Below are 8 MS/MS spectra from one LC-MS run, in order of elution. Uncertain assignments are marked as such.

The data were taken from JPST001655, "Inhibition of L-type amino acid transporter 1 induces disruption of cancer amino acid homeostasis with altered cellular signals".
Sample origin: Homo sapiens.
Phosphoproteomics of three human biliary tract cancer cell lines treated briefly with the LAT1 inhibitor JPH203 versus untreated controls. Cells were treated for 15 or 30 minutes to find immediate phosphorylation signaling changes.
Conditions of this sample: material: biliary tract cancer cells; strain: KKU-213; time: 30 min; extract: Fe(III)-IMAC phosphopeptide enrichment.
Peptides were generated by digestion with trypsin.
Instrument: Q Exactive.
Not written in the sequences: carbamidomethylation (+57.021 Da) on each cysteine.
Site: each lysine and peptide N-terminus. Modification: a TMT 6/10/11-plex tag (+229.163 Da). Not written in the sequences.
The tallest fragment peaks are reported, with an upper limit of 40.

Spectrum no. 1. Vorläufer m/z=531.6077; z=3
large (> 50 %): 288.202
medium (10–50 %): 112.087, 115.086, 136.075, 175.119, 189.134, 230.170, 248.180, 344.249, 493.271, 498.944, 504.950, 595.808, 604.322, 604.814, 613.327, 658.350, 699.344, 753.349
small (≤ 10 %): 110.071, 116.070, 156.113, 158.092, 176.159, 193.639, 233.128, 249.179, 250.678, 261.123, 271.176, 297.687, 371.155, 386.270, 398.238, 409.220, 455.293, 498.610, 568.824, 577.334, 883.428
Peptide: RS(ph)PERPTGDLR
ID confidence: secure
Formula: C60[13C]4H111N21[15N]O23P
Monoisotopic mass: 1591.8035 Da
Share of listed intensity explained: 50%
Order taken from the database: S2-R5, P6-D9
Assignments:
ion	m/z
y1+	175.119
y2+	288.202
y6+	658.350
b1+	386.270
b1++	193.639
y1-NH3+	158.092
y2-NH3+	271.176
b2-H3PO4+	455.293
b9-H3PO4++	604.322
precursor-H3PO4+++	498.944
PTGD internal	371.155
immonium R-NH3	112.087
cleaved tag	230.170

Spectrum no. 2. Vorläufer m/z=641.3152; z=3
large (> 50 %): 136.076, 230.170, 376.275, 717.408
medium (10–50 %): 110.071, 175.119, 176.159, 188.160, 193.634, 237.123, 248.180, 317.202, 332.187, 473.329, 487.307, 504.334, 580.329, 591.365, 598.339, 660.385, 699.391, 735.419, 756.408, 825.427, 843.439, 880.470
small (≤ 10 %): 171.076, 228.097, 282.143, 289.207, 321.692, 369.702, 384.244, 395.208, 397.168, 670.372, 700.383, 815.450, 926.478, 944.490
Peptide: SPPSTGSTYGS(ph)SQK
ID confidence: probable
Formula: C73[13C]8H131N18[15N]2O31P
Monoisotopic mass: 1920.9236 Da
Share of listed intensity explained: 69%
Order taken from the database: P2-S4, Y9-S11
Assignments:
ion	m/z
y1+	376.275
y2+	504.334
y3+	591.365
b1+	317.202
b4+	598.339
b5+	699.391
b6+	756.408
b7+	843.439
b8+	944.490
y2-NH3+	487.307
y4-H3PO4+	660.385
y5-H3PO4+	717.408
y6-H3PO4+	880.470
b4-H2O+	580.329
b7-H2O+	825.427
b8-H2O+	926.478
a1+	289.207
a7+	815.450
PPS internal	282.143
immonium Y	136.076
cleaved tag	230.170

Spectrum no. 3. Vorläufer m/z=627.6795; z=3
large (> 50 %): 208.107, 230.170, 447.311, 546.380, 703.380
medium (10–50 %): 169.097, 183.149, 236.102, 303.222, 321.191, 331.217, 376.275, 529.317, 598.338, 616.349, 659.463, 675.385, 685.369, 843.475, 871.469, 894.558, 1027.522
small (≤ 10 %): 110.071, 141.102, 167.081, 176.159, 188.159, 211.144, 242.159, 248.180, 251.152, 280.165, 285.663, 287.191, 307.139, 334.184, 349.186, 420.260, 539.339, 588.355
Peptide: TPTSSPASS(ph)PLVAK
ID confidence: favoured
Alternatives: TPTSSPAS(ph)SPLVAK [outside chance]
Assignments for the leading candidate:
ion	m/z
y1+	376.275
y2+	447.311
y3+	546.380
y4+	659.463
b1+	331.217
b3+	529.317
b4+	616.349
b5+	703.380
b7+	871.469
b4-H2O+	598.338
b5-H2O+	685.369
b9-H3PO4+	1027.522
a1+	303.222
a4+	588.355
a5+	675.385
a7+	843.475
PA-CO internal	141.102
PA internal	169.097
PL-CO internal	183.149
PL internal	211.144
cleaved tag	230.170

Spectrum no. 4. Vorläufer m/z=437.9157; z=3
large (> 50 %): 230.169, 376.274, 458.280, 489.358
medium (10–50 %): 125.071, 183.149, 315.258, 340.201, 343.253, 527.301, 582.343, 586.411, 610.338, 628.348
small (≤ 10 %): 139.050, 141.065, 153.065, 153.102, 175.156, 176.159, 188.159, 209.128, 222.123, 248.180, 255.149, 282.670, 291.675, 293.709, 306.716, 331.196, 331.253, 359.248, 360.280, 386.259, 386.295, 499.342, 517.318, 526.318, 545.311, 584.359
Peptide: LDST(ph)PLK
ID confidence: probable
Alternatives: LDS(ph)TPLK [outside chance]
Formula: C50[13C]8H101N10[15N]2O19P
Monoisotopic mass: 1310.7253 Da
Share of listed intensity explained: 66%
Order taken from the database: none
Assignments for the leading candidate:
ion	m/z
y1+	376.274
y2+	489.358
y3+	586.411
y3++	293.709
b1+	343.253
b2+	458.280
b3+	545.311
y1-NH3+	359.248
b3-H2O+	527.301
b4-H3PO4+	628.348
a1+	315.258
a3+	517.318
cleaved tag	230.169

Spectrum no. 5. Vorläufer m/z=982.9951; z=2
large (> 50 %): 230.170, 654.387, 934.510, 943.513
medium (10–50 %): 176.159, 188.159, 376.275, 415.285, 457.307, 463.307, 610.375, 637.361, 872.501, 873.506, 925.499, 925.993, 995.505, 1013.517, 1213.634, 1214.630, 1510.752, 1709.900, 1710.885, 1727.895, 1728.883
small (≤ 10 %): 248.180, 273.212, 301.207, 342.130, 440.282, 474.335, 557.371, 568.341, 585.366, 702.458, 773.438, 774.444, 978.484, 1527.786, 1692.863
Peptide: ARQS(ph)PEDVYFSK
ID confidence: secure
Formula: C79[13C]8H136N19[15N]2O28P
Monoisotopic mass: 1963.9810 Da
Share of listed intensity explained: 51%
Order taken from the database: P5-D7
Assignments:
ion	m/z
y1+	376.275
y2+	463.307
y3+	610.375
y4+	773.438
y5+	872.501
y8+	1213.634
b1+	301.207
b2+	457.307
b3+	585.366
b2-NH3+	440.282
b3-NH3+	568.341
b4-H3PO4+	654.387
b7-H3PO4+	995.505
a1+	273.212
a3+	557.371
PED internal	342.130
cleaved tag	230.170
y5+ 13C	873.506
y8+ 13C	1214.630

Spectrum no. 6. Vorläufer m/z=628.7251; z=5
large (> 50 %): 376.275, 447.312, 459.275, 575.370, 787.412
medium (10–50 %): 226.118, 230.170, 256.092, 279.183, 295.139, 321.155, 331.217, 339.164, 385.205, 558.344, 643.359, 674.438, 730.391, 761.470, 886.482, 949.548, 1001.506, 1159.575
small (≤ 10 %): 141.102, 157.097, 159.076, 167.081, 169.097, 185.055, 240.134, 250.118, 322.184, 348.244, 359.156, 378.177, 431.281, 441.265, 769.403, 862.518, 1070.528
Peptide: TQPSSGVDSAVGTLPATS(ph)PQSTSVQAK
ID confidence: favoured
Alternatives: TQPSSGVDSAVGT(ph)LPATSPQSTSVQAK [outside chance]; TQPSSGVDSAVGTLPAT(ph)SPQSTSVQAK [outside chance]
Assignments for the leading candidate:
ion	m/z
y1+	376.275
y2+	447.312
y3+	575.370
y4+	674.438
y5+	761.470
y6+	862.518
y7+	949.548
b1+	331.217
b2+	459.275
b4+	643.359
b5+	730.391
b6+	787.412
b7+	886.482
b8+	1001.506
b10+	1159.575
y3-NH3+	558.344
b2-H2O+	441.265
b6-H2O+	769.403
b9-H2O+	1070.528
a2+	431.281
PA-CO internal	141.102
GV internal	157.097
SA internal	159.076
PA internal	169.097
QP internal	226.118
SGVD internal	359.156
cleaved tag	230.170

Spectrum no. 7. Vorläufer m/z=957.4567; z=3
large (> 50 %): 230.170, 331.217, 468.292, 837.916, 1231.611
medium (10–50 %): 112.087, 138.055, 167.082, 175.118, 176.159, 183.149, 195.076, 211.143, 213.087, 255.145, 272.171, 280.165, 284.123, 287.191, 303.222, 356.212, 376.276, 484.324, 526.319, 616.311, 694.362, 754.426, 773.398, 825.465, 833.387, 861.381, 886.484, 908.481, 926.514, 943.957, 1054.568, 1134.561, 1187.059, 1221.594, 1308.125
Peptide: TPS(ph)FELPDASERPPTYCELVPR
ID confidence: probable
Formula: C121[13C]4H194N30[15N]O42PS
Monoisotopic mass: 2869.3561 Da
Share of listed intensity explained: 59%
Order taken from the database: P2-L6, P7-D8, A9-E11, P14-Y16, C17-E18, L19-V20
Assignments:
ion	m/z
y1+	175.118
y2+	272.171
y4+	484.324
y6+	773.398
y9+	1134.561
y10+	1231.611
y10++	616.311
y11++	694.362
y14++	837.916
y16++	943.957
b1+	331.217
y2-NH3+	255.145
y21-H3PO4++	1221.594
b6-H3PO4+	886.484
a1+	303.222
LP-CO internal	183.149
LP internal	211.143
PD internal	213.087
PDA internal	284.123
immonium R-NH3	112.087
cleaved tag	230.170

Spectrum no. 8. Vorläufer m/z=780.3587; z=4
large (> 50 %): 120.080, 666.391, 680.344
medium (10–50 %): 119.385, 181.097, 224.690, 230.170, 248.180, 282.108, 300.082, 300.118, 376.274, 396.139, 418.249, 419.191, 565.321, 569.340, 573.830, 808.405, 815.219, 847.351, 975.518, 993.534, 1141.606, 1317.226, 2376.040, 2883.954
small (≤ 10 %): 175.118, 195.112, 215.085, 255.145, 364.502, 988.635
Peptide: TSFDQDS(ph)DVDIFPSDFPTEPPSLPR
ID confidence: uncertain
Alternatives: TSFDQDSDVDIFPS(ph)DFPTEPPSLPR [outside chance]
Assignments for the leading candidate:
ion	m/z
y1+	175.118
y5+	569.340
y6+	666.391
y9+	993.534
b2+	418.249
b3+	565.321
b4+	680.344
b5+	808.405
y2-NH3+	255.145
y9-H2O+	975.518
PP internal	195.112
PSD-H2O internal	282.108
PSD internal	300.118
immonium F	120.080
cleaved tag	230.170